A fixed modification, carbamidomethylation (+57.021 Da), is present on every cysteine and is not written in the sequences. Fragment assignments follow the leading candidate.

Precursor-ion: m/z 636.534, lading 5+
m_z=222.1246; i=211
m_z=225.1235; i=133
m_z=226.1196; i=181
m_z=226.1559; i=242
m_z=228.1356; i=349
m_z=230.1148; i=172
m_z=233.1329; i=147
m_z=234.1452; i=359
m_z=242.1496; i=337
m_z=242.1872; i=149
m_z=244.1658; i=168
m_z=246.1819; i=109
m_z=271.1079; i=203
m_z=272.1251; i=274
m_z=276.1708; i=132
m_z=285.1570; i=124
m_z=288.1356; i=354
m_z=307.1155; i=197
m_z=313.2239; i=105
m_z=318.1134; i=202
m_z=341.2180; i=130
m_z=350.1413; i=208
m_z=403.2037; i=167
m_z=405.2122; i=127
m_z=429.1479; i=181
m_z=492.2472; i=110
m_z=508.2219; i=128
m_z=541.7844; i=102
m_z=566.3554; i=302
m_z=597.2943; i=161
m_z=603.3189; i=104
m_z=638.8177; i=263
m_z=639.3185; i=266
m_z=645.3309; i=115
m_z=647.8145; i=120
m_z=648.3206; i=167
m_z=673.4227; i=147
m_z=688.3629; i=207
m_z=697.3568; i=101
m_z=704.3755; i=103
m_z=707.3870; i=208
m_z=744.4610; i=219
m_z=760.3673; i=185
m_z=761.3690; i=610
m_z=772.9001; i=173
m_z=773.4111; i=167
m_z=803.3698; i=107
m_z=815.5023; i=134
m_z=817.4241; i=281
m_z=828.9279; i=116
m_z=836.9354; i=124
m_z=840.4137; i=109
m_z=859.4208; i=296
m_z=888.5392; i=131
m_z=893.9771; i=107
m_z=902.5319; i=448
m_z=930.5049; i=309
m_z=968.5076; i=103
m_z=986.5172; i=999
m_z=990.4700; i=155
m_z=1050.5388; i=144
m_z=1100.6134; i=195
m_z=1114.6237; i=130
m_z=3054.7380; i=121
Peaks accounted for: y9 (986.52), y7 (761.37), y2 (234.15), y5-H2O^2+ (288.14), b7-H2O (817.42), b11-H2O^2+ M+1 (639.32), b11-H2O^2+ (638.82), y13^2+ (707.39), internal MAD (318.11), y14^2+ (772.90), b11^2+ M+1 (648.32), b10^2+ (597.29), b2 (276.17), y10 (1114.62), internal VLQ (341.22), y15^2+ (836.94), b11^2+ (647.81), b4 (492.25), b5-NH3 (603.32), y26^3+ (968.51), b12^2+ (697.36)
Putative peptide: KFTDKQSETQTVLQMADLKPKPATEESK
Probability: 90%
Alternative assignments: none
Mods: none; Elemental formula: C137H228N36O48S; Explained intensity: 39%; Bond coverage: 12 of 27; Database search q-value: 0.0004; Protein: Putative Nitrite oxidoreductase, cytochrome c containing membrane subunit (NITMOv2_3640, A0A0K2GHE3); Residues: 161-188; Precursor neutral mass: 3177.634 Da

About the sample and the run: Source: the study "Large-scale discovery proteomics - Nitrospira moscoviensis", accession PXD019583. Sample organism: Nitrospira moscoviensis. Soluble proteins: bead/sonication lysis, TCA precipitation, urea, DTT/IAM, trypsin, high pH RP fractionation (8 fractions). Membranes: French press, ultracentrifugation, DDM solubilisation, LysC/trypsin/chymotrypsin digests, Oasis HLB. Nano-LC DDA on Q Exactive Plus, duplicate injections. Cleaved with trypsin.